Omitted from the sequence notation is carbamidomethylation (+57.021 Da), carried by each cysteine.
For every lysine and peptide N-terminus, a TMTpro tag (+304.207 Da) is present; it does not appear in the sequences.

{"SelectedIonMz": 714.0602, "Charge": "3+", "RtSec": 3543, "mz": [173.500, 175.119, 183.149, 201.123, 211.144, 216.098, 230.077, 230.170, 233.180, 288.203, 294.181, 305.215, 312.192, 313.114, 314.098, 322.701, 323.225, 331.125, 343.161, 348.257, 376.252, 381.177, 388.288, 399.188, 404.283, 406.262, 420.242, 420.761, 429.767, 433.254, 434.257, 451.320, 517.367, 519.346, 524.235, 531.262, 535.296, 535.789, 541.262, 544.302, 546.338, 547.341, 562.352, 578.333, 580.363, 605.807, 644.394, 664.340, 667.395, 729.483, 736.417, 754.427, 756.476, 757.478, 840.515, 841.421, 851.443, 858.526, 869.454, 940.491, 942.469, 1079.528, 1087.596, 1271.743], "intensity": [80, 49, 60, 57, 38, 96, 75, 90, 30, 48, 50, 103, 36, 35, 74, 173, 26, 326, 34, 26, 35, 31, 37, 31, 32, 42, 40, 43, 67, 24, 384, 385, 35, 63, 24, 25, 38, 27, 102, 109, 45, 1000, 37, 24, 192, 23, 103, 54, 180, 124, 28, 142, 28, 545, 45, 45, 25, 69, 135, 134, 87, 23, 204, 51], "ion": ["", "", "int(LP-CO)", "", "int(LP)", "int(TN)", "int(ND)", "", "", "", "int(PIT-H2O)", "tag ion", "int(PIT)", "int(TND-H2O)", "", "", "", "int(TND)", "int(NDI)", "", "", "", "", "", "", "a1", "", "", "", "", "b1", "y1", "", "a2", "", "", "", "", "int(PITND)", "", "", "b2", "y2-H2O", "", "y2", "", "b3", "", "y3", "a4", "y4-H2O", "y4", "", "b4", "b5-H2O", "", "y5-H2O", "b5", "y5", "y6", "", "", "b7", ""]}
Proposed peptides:
  ELPITNDIADSSEK [0.99]
Modifications: only the fixed ones; Theoretical neutral mass: 2139.1556 Da; Mass error: +1.5 ppm; Intensity explained: 75%; Cleavages seen: 12 of 13; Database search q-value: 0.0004; Precursor neutral mass: 2139.159 Da

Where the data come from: The sample under study is from Rattus norvegicus. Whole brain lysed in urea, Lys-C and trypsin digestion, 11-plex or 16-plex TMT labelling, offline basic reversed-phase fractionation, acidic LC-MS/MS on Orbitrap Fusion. The sample: material: whole brain. The digest was prepared with trypsin. The instrument in this experiment was Orbitrap Fusion; ions were fragmented by HCD.